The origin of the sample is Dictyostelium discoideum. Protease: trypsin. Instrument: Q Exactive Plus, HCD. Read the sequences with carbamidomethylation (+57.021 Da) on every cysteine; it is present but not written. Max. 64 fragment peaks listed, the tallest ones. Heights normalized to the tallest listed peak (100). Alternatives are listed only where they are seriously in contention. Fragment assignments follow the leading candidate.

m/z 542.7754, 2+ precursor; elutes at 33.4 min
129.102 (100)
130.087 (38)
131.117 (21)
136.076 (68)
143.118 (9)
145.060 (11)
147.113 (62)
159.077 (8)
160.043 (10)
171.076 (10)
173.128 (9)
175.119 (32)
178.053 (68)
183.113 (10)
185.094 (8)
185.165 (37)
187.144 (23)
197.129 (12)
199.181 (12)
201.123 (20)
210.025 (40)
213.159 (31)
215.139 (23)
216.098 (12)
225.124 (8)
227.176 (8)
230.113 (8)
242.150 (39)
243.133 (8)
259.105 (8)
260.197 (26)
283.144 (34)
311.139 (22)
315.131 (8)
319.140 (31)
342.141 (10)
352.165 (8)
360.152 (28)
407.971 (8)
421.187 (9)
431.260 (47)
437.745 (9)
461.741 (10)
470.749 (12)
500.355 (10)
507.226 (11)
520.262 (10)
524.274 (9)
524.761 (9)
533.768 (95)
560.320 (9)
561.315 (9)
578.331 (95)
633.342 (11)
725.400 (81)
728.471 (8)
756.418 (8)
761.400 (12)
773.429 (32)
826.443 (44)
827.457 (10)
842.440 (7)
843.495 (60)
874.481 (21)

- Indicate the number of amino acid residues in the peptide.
  It contains 10 residues.

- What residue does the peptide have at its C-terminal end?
  K, lysine.

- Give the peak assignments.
  147.113 -> y1 | 260.197 -> y2 | 431.260 -> y4 | 578.331 -> y5 | 725.400 -> y6 | 826.443 -> y7 | 470.749 -> y8^2+ | 145.060 -> b2 | 259.105 -> b3 | 360.152 -> b4 | 507.226 -> b5 | 129.102 -> y1-H2O | 130.087 -> y1-NH3 | 461.741 -> y8-H2O^2+ | 342.141 -> b4-H2O | 533.768 -> prec-H2O^2+ | 319.140 -> int(FGN) | 352.165 -> int(FFG)

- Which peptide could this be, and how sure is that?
  GSNTFFGNLK
How sure: 0.99

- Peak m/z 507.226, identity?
  At m/z 507.226 the ion is b5, which denotes the first 5 residues (GSNTF), charge 1+.

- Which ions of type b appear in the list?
  b2, b3, b4 and b5.

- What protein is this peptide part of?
  Rho GTPase-activating protein gacC (gacC, Q54PG5), residues 19 to 28.

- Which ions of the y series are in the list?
  y1, y2, y4, y5, y6, y7 and y8.